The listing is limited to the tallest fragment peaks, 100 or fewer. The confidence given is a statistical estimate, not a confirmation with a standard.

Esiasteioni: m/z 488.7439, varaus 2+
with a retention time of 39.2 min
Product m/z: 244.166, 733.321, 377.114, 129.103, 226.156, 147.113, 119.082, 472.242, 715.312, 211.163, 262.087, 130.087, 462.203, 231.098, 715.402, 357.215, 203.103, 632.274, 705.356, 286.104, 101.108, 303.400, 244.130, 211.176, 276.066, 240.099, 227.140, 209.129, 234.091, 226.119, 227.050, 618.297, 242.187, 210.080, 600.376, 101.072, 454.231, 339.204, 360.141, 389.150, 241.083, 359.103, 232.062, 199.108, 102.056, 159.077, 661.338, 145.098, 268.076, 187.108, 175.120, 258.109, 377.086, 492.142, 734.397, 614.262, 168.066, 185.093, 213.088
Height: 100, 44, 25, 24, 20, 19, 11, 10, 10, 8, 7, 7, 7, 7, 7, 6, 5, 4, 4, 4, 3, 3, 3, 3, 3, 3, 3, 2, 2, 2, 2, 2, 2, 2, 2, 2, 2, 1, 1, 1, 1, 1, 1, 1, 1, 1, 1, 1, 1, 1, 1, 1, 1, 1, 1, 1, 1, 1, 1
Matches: {"TC(cam)DIKDPK": "99%"}
Calculated mass: 975.4695 Da
Precursor mass error: +3.8 ppm
Bonds covered: 5 of 7
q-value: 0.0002
Protein's organism: Drosophila melanogaster
Measured neutral mass: 975.473 Da
Annotation:
101.108: K immonium
129.103: y1-18
130.087: y1-17
147.113: y1
185.093: int(DP-28)
213.088: int(DP)
226.156: y2-18
227.140: y2-17
234.091: a2
242.187: int(IK)
244.130: int(KD)
244.166: y2
262.087: b2
276.066: int(C(cam)D)
357.215: int(DIK)
359.103: b3-18
377.114: b3
389.150: int(C(cam)DI)
472.242: int(DIKD)
600.376: y5
618.297: b5
715.312: b6-18
715.402: y6
733.321: b6

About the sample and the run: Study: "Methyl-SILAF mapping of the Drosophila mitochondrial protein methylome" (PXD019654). Source organism: Drosophila melanogaster. Digestion enzyme: trypsin. Note that fragmentation was by HCD.